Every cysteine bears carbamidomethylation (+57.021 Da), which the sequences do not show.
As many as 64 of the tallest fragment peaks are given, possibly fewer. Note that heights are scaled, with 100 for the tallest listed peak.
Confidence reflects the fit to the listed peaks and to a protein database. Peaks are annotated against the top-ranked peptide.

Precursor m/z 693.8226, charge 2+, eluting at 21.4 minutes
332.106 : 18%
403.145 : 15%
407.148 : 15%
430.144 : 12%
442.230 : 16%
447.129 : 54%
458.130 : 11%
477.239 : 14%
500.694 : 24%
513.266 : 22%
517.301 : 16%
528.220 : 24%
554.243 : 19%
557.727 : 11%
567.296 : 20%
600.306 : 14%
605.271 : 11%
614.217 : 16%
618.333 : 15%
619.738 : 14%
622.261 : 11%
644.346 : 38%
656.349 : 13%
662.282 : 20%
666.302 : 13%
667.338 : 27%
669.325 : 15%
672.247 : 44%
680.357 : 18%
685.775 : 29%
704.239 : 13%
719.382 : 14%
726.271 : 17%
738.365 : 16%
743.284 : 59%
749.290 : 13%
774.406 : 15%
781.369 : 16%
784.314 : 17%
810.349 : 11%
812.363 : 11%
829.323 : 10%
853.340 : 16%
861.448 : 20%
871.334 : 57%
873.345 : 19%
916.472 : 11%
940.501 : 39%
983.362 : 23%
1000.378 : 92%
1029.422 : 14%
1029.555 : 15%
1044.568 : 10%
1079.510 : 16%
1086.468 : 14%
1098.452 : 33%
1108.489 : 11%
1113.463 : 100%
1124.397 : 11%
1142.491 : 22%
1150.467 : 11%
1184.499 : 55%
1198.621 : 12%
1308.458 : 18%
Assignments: {"y9": 940.501, "b3": 332.106, "b4": 447.129, "b6": 672.247, "b7": 743.284, "b8": 871.334, "b9": 1000.378, "b10": 1113.463, "b11": 1184.499, "b9-NH3": 983.362, "internal PQAQEL": 667.338}
Leading candidate: SEDDPQAQELAAL (confident)
Mods: none
Formula: C57H91N15O25
Calculated mass: 1385.6311 Da
Mass error: -0.3 ppm

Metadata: Proteolytic enzyme: trypsin. MS instrument: timsTOF Pro.